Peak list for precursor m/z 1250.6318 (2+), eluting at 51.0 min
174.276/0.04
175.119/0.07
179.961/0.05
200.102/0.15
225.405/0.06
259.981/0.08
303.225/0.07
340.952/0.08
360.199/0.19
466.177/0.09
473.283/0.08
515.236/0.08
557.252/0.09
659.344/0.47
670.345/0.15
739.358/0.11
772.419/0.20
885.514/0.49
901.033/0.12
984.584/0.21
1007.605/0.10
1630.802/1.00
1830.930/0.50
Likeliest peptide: AQVEELTVDEEC[+57.0215]LVLLGEIGQR
Probability correct: 0.99
Lower-ranked matches: none found
Modified residues: carbamidomethylation on C12; Precursor error: -1.4 ppm; Matched intensity: 80%; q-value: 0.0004; Observed mass: 2499.249 Da
Peak identities: 175.119: y1+; 360.199: y3+; 473.283: y4+; 659.344: y6+; 772.419: y7+; 885.514: y8+; 984.584: y9+; 1630.802: y14+; 1830.930: y16+; 200.102: b2+; 557.252: b5+; 670.345: b6+

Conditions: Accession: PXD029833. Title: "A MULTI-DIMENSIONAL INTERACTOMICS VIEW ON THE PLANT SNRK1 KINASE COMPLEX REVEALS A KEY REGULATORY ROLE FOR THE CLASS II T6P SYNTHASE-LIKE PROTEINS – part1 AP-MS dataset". Sample from Arabidopsis thaliana. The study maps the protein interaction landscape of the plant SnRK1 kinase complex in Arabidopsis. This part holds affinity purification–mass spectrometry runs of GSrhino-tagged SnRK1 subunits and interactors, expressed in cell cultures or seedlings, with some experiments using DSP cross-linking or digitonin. Proteolytic enzyme: trypsin.